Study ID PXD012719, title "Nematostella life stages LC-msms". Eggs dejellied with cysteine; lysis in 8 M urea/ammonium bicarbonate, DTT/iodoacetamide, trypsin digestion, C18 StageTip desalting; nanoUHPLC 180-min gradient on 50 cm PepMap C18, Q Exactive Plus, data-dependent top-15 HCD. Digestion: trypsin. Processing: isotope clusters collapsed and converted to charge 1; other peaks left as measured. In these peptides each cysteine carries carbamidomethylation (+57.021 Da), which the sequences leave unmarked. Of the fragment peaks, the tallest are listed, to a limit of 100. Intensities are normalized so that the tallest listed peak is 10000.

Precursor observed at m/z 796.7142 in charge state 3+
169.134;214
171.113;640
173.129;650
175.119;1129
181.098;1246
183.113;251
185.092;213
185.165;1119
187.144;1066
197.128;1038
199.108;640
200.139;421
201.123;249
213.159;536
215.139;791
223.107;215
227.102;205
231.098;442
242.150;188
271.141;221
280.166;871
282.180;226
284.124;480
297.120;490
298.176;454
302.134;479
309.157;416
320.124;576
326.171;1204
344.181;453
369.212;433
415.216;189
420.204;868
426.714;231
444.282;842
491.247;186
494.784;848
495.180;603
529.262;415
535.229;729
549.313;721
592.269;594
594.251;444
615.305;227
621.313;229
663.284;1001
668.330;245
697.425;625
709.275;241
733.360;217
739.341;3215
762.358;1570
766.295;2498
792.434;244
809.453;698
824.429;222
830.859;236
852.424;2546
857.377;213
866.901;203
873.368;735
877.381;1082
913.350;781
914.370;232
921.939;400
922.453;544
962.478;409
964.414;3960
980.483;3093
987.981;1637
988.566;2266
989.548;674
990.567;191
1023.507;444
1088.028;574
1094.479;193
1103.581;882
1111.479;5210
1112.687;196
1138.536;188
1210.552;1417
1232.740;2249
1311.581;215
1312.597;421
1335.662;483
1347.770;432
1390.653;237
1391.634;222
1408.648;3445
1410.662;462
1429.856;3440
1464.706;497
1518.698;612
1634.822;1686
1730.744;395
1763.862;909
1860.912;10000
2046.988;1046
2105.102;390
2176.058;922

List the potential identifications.
AGDKGYFIQPTVFSDVQDNMR - 0.99

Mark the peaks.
{"y1": 175.119, "y3": 420.204, "y4": 535.229, "y5": 663.284, "y6": 762.358, "y7": 877.381, "y8": 964.414, "y9": 1111.479, "y10": 1210.552, "y11": 1311.581, "y12": 1408.648, "b6": 592.269, "b7": 739.341, "b8": 852.424, "b8²⁺": 426.714, "b9": 980.483, "y12-H2O": 1390.653, "y12-NH3": 1391.634, "y13-H2O": 1518.698, "b9-H2O": 962.478, "a8": 824.429, "int. PTV-H2O": 280.166, "int. SDV-H2O": 284.124, "int. PTV": 298.176, "int. SDV": 302.134}

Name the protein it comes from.
Aldehyde dehydrogenase domain-containing protein (NEMVEDRAFT_v1g179476, A7RLS5), residues 397 to 417.

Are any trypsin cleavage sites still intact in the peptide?
1 missed, following K4.

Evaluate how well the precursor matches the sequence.
Theoretical m/z = 796.7145, thus error = -0.3 ppm.